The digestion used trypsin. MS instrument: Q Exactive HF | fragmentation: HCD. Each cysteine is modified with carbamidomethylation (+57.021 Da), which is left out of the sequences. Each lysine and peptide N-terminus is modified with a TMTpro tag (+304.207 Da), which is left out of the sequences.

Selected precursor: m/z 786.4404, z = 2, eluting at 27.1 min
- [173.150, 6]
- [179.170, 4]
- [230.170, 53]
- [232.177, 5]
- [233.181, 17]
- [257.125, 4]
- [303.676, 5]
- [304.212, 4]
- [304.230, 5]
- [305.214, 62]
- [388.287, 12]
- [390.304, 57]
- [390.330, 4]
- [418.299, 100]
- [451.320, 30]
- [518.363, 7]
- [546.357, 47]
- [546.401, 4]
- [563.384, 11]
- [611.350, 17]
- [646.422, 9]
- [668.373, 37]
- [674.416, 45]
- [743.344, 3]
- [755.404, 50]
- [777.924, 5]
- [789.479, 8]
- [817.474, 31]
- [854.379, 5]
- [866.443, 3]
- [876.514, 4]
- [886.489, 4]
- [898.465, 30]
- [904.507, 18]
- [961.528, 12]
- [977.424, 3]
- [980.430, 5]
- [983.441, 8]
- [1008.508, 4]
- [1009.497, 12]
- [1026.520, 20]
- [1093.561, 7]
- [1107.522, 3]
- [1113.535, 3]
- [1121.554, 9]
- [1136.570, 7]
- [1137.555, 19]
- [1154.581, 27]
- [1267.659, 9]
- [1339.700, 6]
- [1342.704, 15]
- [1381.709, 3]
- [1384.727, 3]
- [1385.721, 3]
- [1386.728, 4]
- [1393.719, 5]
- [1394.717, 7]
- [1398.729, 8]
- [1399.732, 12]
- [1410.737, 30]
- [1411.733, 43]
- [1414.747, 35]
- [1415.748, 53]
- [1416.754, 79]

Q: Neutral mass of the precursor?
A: In daltons, 1570.866, from (m/z − 1.00728) × 2.

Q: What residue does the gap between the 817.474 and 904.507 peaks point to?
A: The spacing of 87.033 matches serine (S), whose residue mass is 87.032.

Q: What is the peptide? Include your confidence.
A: IQQE[+14.0157]SGCK (probable)

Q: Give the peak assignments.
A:
- y_1 +K, 451.320
- y_2 +C, 611.350
- y_3 +G, 668.373
- y_4 +S, 755.404
- y_5 +E[+14.0157], 898.465
- y_6 +Q, 1026.520
- y_7 +Q, 1154.581
- b_1 +I, 418.299
- b_2 +Q, 546.357
- b_3 +Q, 674.416
- b_4 +E[+14.0157], 817.474
- b_5 +S, 904.507
- b_6 +G, 961.528
- b_7 +C, 1121.554
- y_6-H2O, 1008.508
- y_6-NH3, 1009.497
- y_7-H2O, 1136.570
- y_7-NH3, 1137.555
- b_5-H2O, 886.489
- a_1, 390.304
- a_2, 518.363
- a_3, 646.422
- a_4, 789.479
- a_5, 876.514
- a_7, 1093.561
- prec-NH3²⁺, 777.924
- QQ internal, 257.125
- tag ion, 305.214